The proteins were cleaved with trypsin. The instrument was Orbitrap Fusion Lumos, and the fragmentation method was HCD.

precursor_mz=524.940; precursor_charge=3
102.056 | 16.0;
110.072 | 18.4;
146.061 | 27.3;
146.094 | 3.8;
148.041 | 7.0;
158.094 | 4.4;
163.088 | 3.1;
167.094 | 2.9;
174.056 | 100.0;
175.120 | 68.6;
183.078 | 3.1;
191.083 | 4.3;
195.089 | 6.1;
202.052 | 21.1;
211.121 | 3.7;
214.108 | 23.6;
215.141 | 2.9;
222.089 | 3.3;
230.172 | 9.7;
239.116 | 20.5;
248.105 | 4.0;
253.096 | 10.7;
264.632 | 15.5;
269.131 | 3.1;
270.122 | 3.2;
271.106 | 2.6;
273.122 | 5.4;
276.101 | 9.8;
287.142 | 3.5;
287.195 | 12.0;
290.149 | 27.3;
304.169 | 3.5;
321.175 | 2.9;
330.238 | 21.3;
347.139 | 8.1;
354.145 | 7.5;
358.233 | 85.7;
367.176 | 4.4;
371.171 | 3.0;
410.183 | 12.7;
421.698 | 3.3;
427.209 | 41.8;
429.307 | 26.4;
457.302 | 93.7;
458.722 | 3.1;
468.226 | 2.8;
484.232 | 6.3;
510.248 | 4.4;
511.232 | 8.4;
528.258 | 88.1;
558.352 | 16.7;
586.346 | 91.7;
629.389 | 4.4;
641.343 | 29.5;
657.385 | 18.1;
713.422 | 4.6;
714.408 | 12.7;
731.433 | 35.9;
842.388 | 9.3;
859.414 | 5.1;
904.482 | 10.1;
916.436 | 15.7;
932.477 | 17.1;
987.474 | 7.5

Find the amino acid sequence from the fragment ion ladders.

The precursor's neutral mass is 1571.798 Da, given m/z 524.940 and charge 3+.

y series, C-terminal residue first, counted from water plus a proton (19.018):
y1 175.120: +156.102 = R
y2 290.149: +115.029 = D
y3 427.209: +137.060 = H
y4 528.258: +101.049 = T
y5 641.343: +113.085 = L/I
y? 859.414: +218.071 = a gap that may be A + M(+15.99), or M + S (this step gives no order)
y? 916.436: +57.022 = G
y? 987.474: +71.038 = A
Last y ion to whole peptide (MH+): 585.33 = a gap (residues unknown)

b ions read from the N-terminal end; the starting point is a proton (1.007):
b1 287.195: +286.188 = G with the terminal +229.16
b2 358.233: +71.038 = A
b3 457.302: +99.069 = V
b4 586.346: +129.044 = E
b5 657.385: +71.039 = A
b6 714.408: +57.023 = G
b? 932.477: +218.069 = a gap that may be A + M(+15.99), or M + S (this step gives no order)

Reading, N- to C-terminus: (+229.16)-GAVEAG[gap 218.069]LTHDR (unresolved stretches are given as masses). I and L are not distinguished.

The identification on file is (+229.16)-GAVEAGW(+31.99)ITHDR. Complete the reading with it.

Gap 218.069 -> W(+31.99) (218.069)
The peptide's calculated mass is 1571.790 Da.

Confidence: strong
Interpreted peaks: 175.120 [y1]; 290.149 [y2]; 427.209 [y3]; 214.108 [y3++]; 528.258 [y4]; 264.632 [y4++]; 641.343 [y5]; 321.175 [y5++]; 859.414 [y6]; 916.436 [y7]; 458.722 [y7++]; 987.474 [y8]; 287.195 [b1]; 358.233 [b2]; 457.302 [b3]; 586.346 [b4]; 657.385 [b5]; 714.408 [b6]; 932.477 [b7]; 158.094 [y1-NH3]; 273.122 [y2-NH3]; 410.183 [y3-NH3]; 510.248 [y4-H2O]; 511.232 [y4-NH3]; 842.388 [y6-NH3]; 421.698 [y6-NH3++]; 330.238 [a2]; 429.307 [a3]; 558.352 [a4]; 629.389 [a5]; 904.482 [a7]; 211.121 [int. TH-CO]; 215.141 [int. IT]; 239.116 [int. TH]; 248.105 [int. GW(+31.99)-CO]; 253.096 [int. HD]; 276.101 [int. GW(+31.99)]; 347.139 [int. AGW(+31.99)]; 354.145 [int. THD]; 102.056 [immonium E]; 110.072 [immonium H]; 230.172 [cleaved tag]